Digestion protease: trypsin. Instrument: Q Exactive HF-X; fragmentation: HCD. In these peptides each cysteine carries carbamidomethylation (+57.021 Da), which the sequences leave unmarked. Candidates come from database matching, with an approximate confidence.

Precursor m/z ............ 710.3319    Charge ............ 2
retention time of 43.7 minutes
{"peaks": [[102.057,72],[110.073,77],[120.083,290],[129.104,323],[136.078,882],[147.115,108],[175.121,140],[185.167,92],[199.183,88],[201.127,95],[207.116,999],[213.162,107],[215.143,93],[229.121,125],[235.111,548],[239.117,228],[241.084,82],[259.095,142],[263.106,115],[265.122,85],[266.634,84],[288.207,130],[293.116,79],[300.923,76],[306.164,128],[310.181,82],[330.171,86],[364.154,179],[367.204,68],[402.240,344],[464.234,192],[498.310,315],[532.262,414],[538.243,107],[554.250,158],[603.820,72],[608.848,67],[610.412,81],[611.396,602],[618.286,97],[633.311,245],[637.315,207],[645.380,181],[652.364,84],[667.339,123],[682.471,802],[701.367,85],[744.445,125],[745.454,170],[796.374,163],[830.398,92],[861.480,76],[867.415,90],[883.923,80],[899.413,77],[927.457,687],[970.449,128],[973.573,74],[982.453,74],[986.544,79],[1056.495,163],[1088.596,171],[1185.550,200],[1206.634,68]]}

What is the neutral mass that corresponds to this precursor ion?
Computed: 1418.649 Da. Method: (m/z − 1.00728) × 2.

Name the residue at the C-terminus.
Residue: lysine (K).

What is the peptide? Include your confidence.
AYEEPYLDEYK (99%)

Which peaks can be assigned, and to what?
a2 (207.116), immonium Y (136.078), y7 (927.457), b2 (235.111), y1-H2O (129.104), y9 (1185.550), y7^2 (464.234), b3 (364.154), y8 (1056.495), y4 (554.250), y5 (667.339), y1 (147.115), internal PYLDE (618.286), y6 (830.398), y2 (310.181), immonium E (102.057)